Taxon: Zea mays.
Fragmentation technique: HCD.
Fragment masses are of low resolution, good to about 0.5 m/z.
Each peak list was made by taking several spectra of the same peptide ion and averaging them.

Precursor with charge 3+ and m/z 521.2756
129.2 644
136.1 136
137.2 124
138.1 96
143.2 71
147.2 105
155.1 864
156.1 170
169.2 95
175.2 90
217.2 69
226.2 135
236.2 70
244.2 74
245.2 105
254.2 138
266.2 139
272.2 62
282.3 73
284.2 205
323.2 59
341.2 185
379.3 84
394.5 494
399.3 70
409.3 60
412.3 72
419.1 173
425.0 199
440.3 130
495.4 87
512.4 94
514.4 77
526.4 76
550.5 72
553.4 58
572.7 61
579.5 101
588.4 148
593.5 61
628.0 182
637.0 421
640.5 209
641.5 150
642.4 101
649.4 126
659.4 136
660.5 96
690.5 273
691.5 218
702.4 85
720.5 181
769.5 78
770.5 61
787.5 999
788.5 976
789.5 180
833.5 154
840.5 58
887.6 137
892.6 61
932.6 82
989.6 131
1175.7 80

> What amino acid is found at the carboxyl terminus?
The residue is lysine (K).

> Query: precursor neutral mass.
Mass (neutral) 1560.805 Da, computed as (m/z − 1.00728) × 3.

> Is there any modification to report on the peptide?
Modifications to report: none.

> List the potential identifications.
AAFPGGEVIAHLDHK [99%]

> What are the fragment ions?
147.2 is y1, 284.2 is y2, 399.3 is y3, 512.4 is y4, 649.4 is y5, 720.5 is y6, 833.5 is y7, 932.6 is y8, 1175.7 is y11, 588.4 is y11^2, 637.0 is y12^2, 425.0 is y12^3, 143.2 is b2, 129.2 is y1-H2O, 266.2 is y2-H2O, 495.4 is y4-NH3, 702.4 is y6-H2O, 579.5 is y11-H2O^2, 628.0 is y12-H2O^2, 272.2 is b3-H2O